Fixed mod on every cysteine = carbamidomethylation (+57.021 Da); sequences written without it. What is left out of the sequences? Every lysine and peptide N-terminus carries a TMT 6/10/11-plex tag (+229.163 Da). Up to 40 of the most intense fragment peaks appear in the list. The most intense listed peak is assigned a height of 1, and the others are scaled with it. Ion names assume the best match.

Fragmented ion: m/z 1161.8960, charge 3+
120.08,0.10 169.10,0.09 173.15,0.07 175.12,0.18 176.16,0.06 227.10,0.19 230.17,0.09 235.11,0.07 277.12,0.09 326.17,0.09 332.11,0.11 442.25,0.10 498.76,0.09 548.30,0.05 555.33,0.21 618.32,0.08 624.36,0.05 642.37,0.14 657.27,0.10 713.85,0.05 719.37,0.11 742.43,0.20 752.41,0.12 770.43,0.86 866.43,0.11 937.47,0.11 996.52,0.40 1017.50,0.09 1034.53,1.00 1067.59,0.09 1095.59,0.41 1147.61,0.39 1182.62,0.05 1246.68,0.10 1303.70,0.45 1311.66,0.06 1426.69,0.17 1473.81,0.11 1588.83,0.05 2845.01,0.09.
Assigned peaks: {"120.08": "immonium F", "169.10": "int PA", "175.12": "y1", "227.10": "int PE", "230.17": "intact tag", "277.12": "int FE", "326.17": "int PEV", "332.11": "int SED", "442.25": "b2-CH4SO", "555.33": "b3-CH4SO", "618.32": "y5", "642.37": "b4-CH4SO", "657.27": "int PEVSED", "719.37": "y6", "770.43": "b5-CH4SO", "866.43": "y7", "937.47": "y8", "996.52": "b7-CH4SO", "1017.50": "y9-NH3", "1034.53": "y9", "1095.59": "b8-CH4SO", "1147.61": "y10", "1182.62": "b9-CH4SO", "1246.68": "y11", "1303.70": "y12", "1311.66": "b10-CH4SO", "1426.69": "b11-CH4SO", "1473.81": "y14", "1588.83": "y15"}
Assignment: M(+15.99)ELSQPEVSEDFEEDGLGVLPAFTSNLER, probable, 90%
Mods: oxidation on M1 | Elemental formula: C148[13C]4H236N35[15N]O55S | Intensity explained: 87% | Bonds covered: 11 of 28 | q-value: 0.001 | Observed mass: 3482.666 Da | Order not fixed by the main ion series: M1-E14, G16-L17, S25-E28

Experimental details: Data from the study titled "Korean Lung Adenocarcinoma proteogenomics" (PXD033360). The biological source of the sample is Homo sapiens. Recorded for this sample: material: lung tissue; clinical group: never-smoker lung adenocarcinoma without EGFR or ALK alteration; extract: tryptic peptides, high-pH reversed-phase fraction, global proteome; fraction: 16. For digestion, trypsin was used. Instrument: Q Exactive, HCD.